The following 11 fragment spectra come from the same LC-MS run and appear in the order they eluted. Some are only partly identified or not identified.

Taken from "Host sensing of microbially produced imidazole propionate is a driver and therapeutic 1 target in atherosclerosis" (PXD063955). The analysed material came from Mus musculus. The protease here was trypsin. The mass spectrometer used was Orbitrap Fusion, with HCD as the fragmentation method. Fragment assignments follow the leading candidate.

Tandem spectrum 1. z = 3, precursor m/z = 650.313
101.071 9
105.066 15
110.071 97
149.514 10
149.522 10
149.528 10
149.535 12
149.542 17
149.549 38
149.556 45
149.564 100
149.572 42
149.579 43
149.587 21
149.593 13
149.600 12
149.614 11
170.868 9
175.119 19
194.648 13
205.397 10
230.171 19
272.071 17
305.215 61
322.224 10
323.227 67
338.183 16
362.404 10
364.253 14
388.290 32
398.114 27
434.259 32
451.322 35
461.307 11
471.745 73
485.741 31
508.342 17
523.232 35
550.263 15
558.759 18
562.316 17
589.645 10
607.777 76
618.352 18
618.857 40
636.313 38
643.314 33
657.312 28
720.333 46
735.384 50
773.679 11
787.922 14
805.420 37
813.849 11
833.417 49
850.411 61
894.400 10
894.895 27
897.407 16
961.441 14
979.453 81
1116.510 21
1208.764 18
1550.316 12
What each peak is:
110.071,H immonium
175.119,y1
305.215,cleaved tag
338.183,int SLH
485.741,b6++
523.232,y4
550.263,b7++
558.759,y9++
607.777,b8++
636.313,y5
657.312,b9++
720.333,b4
735.384,y6
805.420,a5
833.417,b5
850.411,y7
961.441,y8-H2O
979.453,y8
1116.510,y9
Leading candidate: (tmtpro)-C(cam)Q(-nh3)GSLHEDVIC(cam)TSR (likely)

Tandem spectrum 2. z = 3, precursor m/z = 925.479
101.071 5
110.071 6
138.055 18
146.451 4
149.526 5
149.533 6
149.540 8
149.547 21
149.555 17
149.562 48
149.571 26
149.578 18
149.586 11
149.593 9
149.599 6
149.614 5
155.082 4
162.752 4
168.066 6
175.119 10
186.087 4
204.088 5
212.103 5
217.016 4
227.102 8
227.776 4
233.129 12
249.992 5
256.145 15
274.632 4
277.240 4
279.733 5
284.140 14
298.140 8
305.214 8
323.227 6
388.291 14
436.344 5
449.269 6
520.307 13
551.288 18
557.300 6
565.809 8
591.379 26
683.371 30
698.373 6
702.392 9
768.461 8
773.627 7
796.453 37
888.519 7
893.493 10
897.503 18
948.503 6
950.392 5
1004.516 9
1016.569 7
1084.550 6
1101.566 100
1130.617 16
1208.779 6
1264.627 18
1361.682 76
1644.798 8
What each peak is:
101.071,Q immonium
175.119,y1
212.103,int GGP
298.140,int PEA
305.214,cleaved tag
551.288,y10++
557.300,b9-NH3++
565.809,b9++
591.379,b3
698.373,b11-H2O++
702.392,y6
888.519,b6
1004.516,y9
1016.569,b7
1084.550,y10-NH3
1101.566,y10
1130.617,b9
1264.627,y11
1361.682,y12
1644.798,y14
Leading candidate: TGK(tmtpro)PEAQGGPWPYPSSQTQQAVR (very likely)
Theoretical neutral mass: 2773.4108 Da
Bond coverage: 10 of 22

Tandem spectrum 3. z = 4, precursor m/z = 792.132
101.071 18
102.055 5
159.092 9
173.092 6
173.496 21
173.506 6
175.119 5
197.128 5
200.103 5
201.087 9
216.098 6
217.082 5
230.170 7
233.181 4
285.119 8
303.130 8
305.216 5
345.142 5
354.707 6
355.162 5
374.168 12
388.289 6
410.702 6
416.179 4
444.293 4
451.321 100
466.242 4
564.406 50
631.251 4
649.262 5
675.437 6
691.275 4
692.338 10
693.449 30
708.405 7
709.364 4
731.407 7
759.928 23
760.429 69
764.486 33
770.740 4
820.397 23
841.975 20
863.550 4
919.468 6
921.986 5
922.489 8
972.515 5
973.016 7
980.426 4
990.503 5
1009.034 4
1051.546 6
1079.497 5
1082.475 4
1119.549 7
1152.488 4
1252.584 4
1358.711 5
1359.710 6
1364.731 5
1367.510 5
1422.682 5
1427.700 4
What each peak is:
101.071,Q immonium
102.055,E immonium
173.092,int AT
200.103,int QA
201.087,int AE
216.098,int SQ
217.082,int SE
285.119,b3-H2O
303.130,b3
305.216,cleaved tag
345.142,int SEQ
355.162,int PEQ
374.168,b4
416.179,int SEQA
451.321,y1
466.242,int PPRD
564.406,y2
631.251,b7-H2O
649.262,b7
675.437,y3-H2O
692.338,int PPRDPE
693.449,y3
764.486,y4
841.975,y12++
863.550,y5
921.986,y13++
922.489,y13++ isotope
972.515,y14++
973.016,y14++ isotope
1051.546,y16++
Leading candidate: SSQASGMSEQASATC(cam)PPRDPEQVAELK(tmtpro) (very likely)
Theoretical neutral mass: 3164.5039 Da
Bond coverage: 12 of 26

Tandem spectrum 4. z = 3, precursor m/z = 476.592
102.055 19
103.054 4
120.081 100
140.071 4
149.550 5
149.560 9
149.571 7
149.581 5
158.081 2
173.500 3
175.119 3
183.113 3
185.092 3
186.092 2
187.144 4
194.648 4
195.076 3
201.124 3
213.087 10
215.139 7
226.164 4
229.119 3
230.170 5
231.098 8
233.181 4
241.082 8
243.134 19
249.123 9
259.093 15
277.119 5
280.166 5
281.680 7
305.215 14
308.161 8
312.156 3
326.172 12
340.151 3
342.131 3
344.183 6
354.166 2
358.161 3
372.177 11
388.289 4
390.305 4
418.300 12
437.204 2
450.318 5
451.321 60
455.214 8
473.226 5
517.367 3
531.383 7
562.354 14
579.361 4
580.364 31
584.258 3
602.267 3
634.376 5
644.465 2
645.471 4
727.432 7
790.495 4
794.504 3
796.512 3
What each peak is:
102.055,a1
120.081,F immonium
187.144,int TL-CO
201.124,int EV-CO
213.087,b2-H2O
215.139,int TL
226.164,y1++
229.119,int EV
231.098,b2
241.082,int EE-H2O
243.134,int LE
249.123,int FE-CO
259.093,int EE
277.119,int FE
281.680,y2-H2O++
305.215,cleaved tag
326.172,b3-H2O
340.151,int EEV-H2O
344.183,b3
354.166,int LEE-H2O
358.161,int EEV
372.177,int LEE
451.321,y1
455.214,b4-H2O
473.226,b4
562.354,y2-H2O
580.364,y2
584.258,b5-H2O
602.267,b5
727.432,y3
Leading candidate: ETLEEVFEK(tmtpro) (near certain)
Theoretical neutral mass: 1426.7516 Da
Bond coverage: 7 of 8

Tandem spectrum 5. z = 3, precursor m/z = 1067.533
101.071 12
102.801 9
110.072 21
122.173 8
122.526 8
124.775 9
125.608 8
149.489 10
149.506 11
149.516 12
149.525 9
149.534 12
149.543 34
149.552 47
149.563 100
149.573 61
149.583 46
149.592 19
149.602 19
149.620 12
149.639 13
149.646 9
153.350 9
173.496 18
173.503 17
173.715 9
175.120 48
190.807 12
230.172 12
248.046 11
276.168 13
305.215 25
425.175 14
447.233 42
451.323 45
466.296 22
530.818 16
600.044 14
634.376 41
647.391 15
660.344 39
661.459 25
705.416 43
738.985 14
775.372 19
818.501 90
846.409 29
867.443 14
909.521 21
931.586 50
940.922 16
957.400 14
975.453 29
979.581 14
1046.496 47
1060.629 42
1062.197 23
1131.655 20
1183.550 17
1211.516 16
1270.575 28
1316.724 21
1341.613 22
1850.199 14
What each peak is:
101.071,Q immonium
110.072,H immonium
175.120,y1
276.168,y2
305.215,cleaved tag
634.376,b3
660.344,y5
705.416,b4
775.372,y6
818.501,b5
846.409,y7
931.586,b6
975.453,y8
1046.496,y9
1060.629,b7
1131.655,b8
1183.550,y10
1270.575,y11
1316.724,b10
1341.613,y12
Leading candidate: (tmtpro)-SIEALLEAGQAQDTQASHAEAN(deam)QQQTR (very likely)
Theoretical neutral mass: 3199.5666 Da
Bond coverage: 17 of 26

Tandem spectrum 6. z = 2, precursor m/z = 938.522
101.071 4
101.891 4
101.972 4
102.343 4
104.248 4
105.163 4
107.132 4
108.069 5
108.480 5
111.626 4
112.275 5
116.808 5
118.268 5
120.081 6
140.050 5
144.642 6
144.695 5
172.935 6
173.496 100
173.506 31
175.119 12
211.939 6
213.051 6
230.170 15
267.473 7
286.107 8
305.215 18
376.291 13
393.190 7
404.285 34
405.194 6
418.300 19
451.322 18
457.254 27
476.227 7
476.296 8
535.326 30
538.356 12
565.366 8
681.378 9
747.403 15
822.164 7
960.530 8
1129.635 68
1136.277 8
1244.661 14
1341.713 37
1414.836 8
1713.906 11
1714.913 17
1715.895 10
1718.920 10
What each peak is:
101.071,Q immonium
175.119,y1
305.215,cleaved tag
376.291,a1
404.285,b1
457.254,y5-H2O
535.326,b2
747.403,b4
1129.635,y12
1244.661,y13
1341.713,y14
Leading candidate: (tmtpro)-VMPN(deam)AIVQSVGVSGGR (toss-up)

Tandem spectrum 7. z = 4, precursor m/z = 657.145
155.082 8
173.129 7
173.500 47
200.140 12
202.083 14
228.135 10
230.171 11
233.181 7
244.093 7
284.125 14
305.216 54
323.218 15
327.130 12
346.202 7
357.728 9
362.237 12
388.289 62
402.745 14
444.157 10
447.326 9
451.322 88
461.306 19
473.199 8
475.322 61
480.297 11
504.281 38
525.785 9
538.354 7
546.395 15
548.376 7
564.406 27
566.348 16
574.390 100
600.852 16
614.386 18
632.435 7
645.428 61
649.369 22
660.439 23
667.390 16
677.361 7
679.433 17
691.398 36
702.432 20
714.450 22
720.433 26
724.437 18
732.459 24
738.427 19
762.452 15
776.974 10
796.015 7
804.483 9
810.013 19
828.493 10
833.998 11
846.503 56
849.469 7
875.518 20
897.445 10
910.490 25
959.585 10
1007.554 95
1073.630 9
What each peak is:
155.082,int PG
200.140,int NL-CO
202.083,int SN
228.135,int NL
284.125,int PGE
305.216,cleaved tag
362.237,b1
444.157,int PGEC(cam)
447.326,a2
451.322,y1
475.322,b2
504.281,y6++
546.395,a3
564.406,y2
574.390,b3
645.428,b4
660.439,int NLK(tmtpro)
714.450,b5-H2O
720.433,y7++
724.437,y3
732.459,b5
776.974,y8++
810.013,b10++
828.493,b6-H2O
833.998,y9++
846.503,b6
959.585,b7
1007.554,y6
1073.630,b8
Leading candidate: (tmtpro)-GLVASNLNLK(tmtpro)PGEC(cam)LK(tmtpro) (near certain)
Theoretical neutral mass: 2624.5505 Da
Bond coverage: 13 of 15

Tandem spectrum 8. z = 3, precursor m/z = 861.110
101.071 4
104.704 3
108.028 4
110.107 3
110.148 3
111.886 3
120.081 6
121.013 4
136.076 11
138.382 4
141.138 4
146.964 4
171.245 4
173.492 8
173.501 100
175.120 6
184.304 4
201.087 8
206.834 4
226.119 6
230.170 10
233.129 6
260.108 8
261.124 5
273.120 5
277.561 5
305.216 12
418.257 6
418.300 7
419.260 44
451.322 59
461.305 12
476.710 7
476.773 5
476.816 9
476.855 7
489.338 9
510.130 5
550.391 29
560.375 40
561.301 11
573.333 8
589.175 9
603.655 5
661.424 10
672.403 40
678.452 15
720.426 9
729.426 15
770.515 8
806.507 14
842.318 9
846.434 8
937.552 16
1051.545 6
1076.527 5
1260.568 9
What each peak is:
101.071,Q immonium
305.216,cleaved tag
419.260,b1
451.322,y1
550.391,y2
573.333,b3
661.424,y3-NH3
672.403,b4
678.452,y3
729.426,b5
806.507,y4
937.552,y5
1260.568,b10
Leading candidate: (tmtpro)-NPGVGN(deam)GDDEAAELMQQVK(tmtpro) (very likely)
Theoretical neutral mass: 2580.2987 Da
Bond coverage: 10 of 18

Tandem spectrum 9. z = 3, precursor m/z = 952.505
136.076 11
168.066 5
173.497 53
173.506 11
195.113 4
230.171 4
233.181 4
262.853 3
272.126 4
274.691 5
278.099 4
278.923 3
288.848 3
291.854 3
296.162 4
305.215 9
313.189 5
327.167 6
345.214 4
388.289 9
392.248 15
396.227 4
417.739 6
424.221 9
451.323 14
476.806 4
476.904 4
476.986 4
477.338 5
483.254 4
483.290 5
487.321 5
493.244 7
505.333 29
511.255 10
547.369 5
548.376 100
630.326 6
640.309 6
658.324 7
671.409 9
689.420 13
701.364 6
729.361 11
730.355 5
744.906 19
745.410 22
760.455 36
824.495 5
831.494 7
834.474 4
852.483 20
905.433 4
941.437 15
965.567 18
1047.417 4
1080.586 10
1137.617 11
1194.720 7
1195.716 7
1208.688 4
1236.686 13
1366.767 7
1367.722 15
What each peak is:
136.076,Y immonium
195.113,int PP
272.126,int N(deam)GV
274.691,y2++
296.162,int PPT
305.215,cleaved tag
327.167,int PTQ
392.248,b1
424.221,int PPTQ
451.323,y1
477.338,a2
487.321,b2-H2O
505.333,b2
511.255,int PPTQS
548.376,y2
658.324,int PPTQSF
671.409,b4-H2O
689.420,b4
744.906,y11++
745.410,y11++ isotope
760.455,y4
831.494,y5
834.474,b5-H2O
852.483,b5
965.567,b6
1080.586,b7
1137.617,b8
1208.688,a9
1236.686,b9
1367.722,b10
Leading candidate: (tmtpro)-SLPSYLN(deam)GVMPPTQSFAPDPK(tmtpro) (near certain)
Theoretical neutral mass: 2854.5072 Da
Bond coverage: 13 of 20

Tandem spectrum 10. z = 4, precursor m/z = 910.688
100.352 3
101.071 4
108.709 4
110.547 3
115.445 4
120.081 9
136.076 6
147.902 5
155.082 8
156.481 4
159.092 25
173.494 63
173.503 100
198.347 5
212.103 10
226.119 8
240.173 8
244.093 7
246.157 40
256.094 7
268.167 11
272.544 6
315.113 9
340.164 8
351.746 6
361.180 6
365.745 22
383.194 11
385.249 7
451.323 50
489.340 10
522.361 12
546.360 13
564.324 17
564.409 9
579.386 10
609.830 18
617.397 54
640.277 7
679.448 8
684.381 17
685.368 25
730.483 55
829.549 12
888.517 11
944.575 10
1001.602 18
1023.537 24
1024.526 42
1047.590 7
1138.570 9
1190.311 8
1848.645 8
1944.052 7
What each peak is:
101.071,Q immonium
159.092,W immonium
226.119,int APG
246.157,y2
268.167,int PGL
340.164,int PNQ
361.180,y3
489.340,b2
546.360,b3
617.397,b4
640.277,int PGLC(cam)PD
685.368,y6
730.483,b5
829.549,b6
944.575,b7
1024.526,y9
Leading candidate: (tmtpro)-ALGALVDNC(cam)APGLC(cam)PDWEAWDPNQPVQN(deam)AR (likely); or (tmtpro)-ALGALVDNC(cam)APGLC(cam)PDWEAWDPNQPVQNAR at M+1 (long shot)

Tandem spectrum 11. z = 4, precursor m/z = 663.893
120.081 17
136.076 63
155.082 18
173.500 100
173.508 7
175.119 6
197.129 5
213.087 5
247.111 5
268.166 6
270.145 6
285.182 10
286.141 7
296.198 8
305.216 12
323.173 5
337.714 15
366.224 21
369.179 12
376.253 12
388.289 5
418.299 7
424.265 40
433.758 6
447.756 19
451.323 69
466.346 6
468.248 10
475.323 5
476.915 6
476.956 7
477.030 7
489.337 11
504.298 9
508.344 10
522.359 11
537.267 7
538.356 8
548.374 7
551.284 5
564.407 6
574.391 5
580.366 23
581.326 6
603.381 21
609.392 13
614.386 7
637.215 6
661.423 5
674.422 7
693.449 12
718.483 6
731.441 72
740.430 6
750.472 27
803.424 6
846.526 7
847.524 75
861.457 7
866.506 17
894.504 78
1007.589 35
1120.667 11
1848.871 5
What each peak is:
136.076,Y immonium
155.082,int PG
268.166,int IPG
286.141,int LN(deam)G
305.216,cleaved tag
376.253,b1
424.265,y5++
451.323,y1
489.337,b2
580.366,y2
603.381,b3
674.422,b4
693.449,y3
731.441,b5
750.472,y4
847.524,y5
866.506,a6
894.504,b6
1007.589,b7
1120.667,b8
Leading candidate: (tmtpro)-ALNAGYILN(deam)GLTVSIPGLEK(tmtpro) (very likely)
Theoretical neutral mass: 2651.5395 Da
Bond coverage: 13 of 19